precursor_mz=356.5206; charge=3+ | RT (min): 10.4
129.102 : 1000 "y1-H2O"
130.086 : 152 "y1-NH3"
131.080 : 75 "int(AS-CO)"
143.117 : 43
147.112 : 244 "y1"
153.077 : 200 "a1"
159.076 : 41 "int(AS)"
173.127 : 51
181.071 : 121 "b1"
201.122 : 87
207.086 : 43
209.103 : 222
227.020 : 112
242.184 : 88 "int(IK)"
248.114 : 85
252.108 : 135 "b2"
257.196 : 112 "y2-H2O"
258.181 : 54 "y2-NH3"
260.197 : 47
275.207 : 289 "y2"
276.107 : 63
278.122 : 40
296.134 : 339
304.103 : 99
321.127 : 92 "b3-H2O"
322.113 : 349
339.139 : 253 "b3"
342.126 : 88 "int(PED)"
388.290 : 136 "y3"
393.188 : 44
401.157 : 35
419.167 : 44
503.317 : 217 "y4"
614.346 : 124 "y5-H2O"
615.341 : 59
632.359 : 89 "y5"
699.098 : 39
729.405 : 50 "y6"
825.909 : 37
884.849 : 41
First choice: (+43.01)-HASPEDIKK
Chance of being right: 90%
Other candidates: none in contention
Chemical formula: C45H74N14O16
Theoretical neutral mass: 1066.5407 Da
Precursor error: -0.7 ppm
Intensity explained: 65%
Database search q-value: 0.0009
Order taken from the database: none

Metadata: Taxon: Homo sapiens. Experimental condition: strain: HepG2-NTCP-K7; material: cell extract; time: 5 min; extract: streptavidin bead pull-down, urea elution. Protease used: trypsin. Spectra from Orbitrap Exploris 480, fragmentation method HCD.